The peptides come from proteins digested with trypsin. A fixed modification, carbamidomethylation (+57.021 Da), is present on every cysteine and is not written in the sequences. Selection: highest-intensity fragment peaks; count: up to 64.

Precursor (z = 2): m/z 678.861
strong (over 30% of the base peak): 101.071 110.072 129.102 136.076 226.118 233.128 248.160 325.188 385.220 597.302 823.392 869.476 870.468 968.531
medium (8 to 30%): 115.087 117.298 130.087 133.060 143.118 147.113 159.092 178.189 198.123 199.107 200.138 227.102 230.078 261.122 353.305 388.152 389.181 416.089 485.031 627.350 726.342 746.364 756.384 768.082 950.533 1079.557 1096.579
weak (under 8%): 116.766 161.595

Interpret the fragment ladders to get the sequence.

At charge 2+, a precursor m/z of 678.861 gives a neutral mass of 1355.707 Da.

y ions: C-terminus first, starting mass water plus a proton (19.018):
y1 147.113: +128.095 = K
y2 248.160: +101.047 = T
y3 385.220: +137.060 = H
y5 627.350: +242.130 = a gap that fits E + L/I, or K + N (order open)
y6 756.384: +129.034 = E
y7 869.476: +113.092 = L/I
y8 968.531: +99.055 = V
y9 1096.579: +128.048 = Q
Interval from the last y ion to the full peptide (MH+): 260.14 = a gap that fits F + L/I, or L/I + M(+15.99), or P + Y (order open)

b-ion series, N-terminus onward, starting at 1.007 (a proton):
b2 261.122: +260.115 = a gap that fits L/I + M(+15.99), or P + Y (order open)
b3 389.181: +128.059 = Q

These steps get as far as <260.115>QVLE<242.130>HTK, leaving the gaps open. Each L may be isoleucine.

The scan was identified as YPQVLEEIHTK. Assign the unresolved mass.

260.115 Da is YP, whose residues add up to 260.116.
242.130 Da is EI, whose residues add up to 242.127.
Whole peptide: calculated 1355.709 Da, measured 1355.707.

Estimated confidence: very high, 99%
Identified fragments:
| m/z | ion |
|---|---|
| 226.118 | int PQ |
| 136.076 | imm Y |
| 101.071 | imm Q |
| 110.072 | imm H |
| 869.476 | y7+ |
| 968.531 | y8+ |
| 248.160 | y2+ |
| 233.128 | a2+ |
| 385.220 | y3+ |
| 129.102 | y1-H2O+ |
| 597.302 | b10-NH3++ |
| 325.188 | int PQV |
| 1096.579 | y9+ |
| 261.122 | b2+ |
| 198.123 | int PQ-CO |
| 950.533 | y8-H2O+ |
| 389.181 | b3+ |
| 756.384 | y6+ |
| 147.113 | y1+ |
| 1079.557 | y9-NH3+ |
| 627.350 | y5+ |
| 130.087 | y1-NH3+ |